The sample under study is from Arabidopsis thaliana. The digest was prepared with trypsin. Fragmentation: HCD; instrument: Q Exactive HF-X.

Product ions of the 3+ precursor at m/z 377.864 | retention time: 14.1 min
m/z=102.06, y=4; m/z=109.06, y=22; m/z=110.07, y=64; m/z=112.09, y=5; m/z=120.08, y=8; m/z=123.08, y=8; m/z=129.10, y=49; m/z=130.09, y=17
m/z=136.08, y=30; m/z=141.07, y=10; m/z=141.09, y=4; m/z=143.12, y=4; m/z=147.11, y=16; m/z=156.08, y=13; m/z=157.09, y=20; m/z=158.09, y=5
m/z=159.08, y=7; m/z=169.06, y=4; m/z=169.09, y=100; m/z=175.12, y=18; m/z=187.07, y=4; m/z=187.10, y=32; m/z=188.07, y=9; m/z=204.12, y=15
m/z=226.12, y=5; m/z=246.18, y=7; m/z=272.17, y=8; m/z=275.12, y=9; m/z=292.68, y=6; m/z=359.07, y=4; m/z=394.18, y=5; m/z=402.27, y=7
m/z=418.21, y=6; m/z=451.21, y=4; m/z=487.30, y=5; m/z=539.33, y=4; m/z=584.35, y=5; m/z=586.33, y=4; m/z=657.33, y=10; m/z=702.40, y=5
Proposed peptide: ADDKYHGVVK (0.99)
Chemical formula: C50H78N14O16
Matched intensity: 39%
Cleavages seen: 7 of 9
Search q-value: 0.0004
Neutral mass: 1130.570 Da
Residues whose order the peaks leave open: A1-D2, D3-K4
Explained peaks: immonium H 110.07 | y(1)-H2O 129.10 | y(1)-NH3 130.09 | immonium Y 136.08 | y(1) 147.11 | a(2) 159.08 | b(2)-H2O 169.06 | b(2) 187.07 | y(2) 246.18 | b(7)(2+) 394.18 | y(4) 402.27 | y(5) 539.33 | y(6) 702.40